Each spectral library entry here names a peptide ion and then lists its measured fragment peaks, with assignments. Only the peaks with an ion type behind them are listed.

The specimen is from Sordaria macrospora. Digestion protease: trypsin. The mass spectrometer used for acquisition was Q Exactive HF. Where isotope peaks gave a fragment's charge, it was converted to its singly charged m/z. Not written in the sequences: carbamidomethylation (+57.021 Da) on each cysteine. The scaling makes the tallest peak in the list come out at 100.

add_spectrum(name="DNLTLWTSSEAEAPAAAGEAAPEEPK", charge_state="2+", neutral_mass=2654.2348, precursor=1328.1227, ms2=[
    (230.077, 9, "b2"),
    (244.166, 17, "y2"),
    (311.171, 4, "internal APAA"),
    (343.162, 7, "b3"),
    (355.198, 8, "y3-H2O"),
    (356.146, 10, "internal PEE"),
    (373.210, 3, "y3"),
    (426.199, 23, "b4-H2O"),
    (444.209, 10, "b4"),
    (497.234, 5, "internal PAAAGE"),
    (539.282, 27, "b5-H2O"),
    (557.296, 7, "b5"),
    (581.293, 4, "y5-H2O"),
    (599.305, 83, "y5"),
    (670.343, 20, "y6"),
    (725.366, 4, "b6-H2O"),
    (726.350, 12, "b6-NH3"),
    (741.380, 14, "y7"),
    (743.374, 15, "b6"),
    (826.412, 4, "b7-H2O"),
    (827.397, 7, "b7-NH3"),
    (844.425, 9, "b7"),
    (870.422, 4, "y8"),
    (913.443, 4, "b8-H2O"),
    (927.443, 19, "y9"),
    (998.479, 15, "y10"),
    (1069.517, 10, "y11"),
    (1129.517, 4, "b10-H2O"),
    (1140.548, 3, "y12"),
    (1219.594, 3, "y13-H2O"),
    (1237.607, 100, "y13"),
    (1308.649, 53, "y14"),
    (1400.626, 5, "b13-H2O"),
    (1419.668, 5, "y15-H2O"),
    (1437.688, 20, "y15"),
    (1508.723, 23, "y16"),
    (1637.771, 9, "y17"),
    (1724.798, 8, "y18"),
    (1811.839, 11, "y19"),
    (1912.885, 14, "y20"),
    (2098.958, 15, "y21")
])
Conf.: confident, 99%

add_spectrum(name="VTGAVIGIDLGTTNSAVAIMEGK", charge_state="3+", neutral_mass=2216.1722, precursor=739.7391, ms2=[
    (173.128, 43, "a2"),
    (201.124, 63, "b2"),
    (204.135, 38, "y2"),
    (228.135, 23, "internal GAV"),
    (230.113, 29, "internal TGA"),
    (240.135, 32, "b3-H2O"),
    (258.144, 24, "b3"),
    (286.140, 38, "internal GID"),
    (301.188, 39, "a4"),
    (315.165, 35, "y3-H2O"),
    (329.183, 89, "b4"),
    (333.178, 28, "y3"),
    (399.224, 25, "internal IGID"),
    (428.251, 45, "b5"),
    (464.217, 84, "y4"),
    (541.335, 29, "b6"),
    (577.302, 50, "y5"),
    (648.340, 100, "y6"),
    (747.410, 74, "y7"),
    (818.446, 38, "y8"),
    (905.478, 46, "y9"),
    (1019.528, 29, "y10"),
    (1260.617, 25, "y13-H2O")
])
Conf.: probable, 90%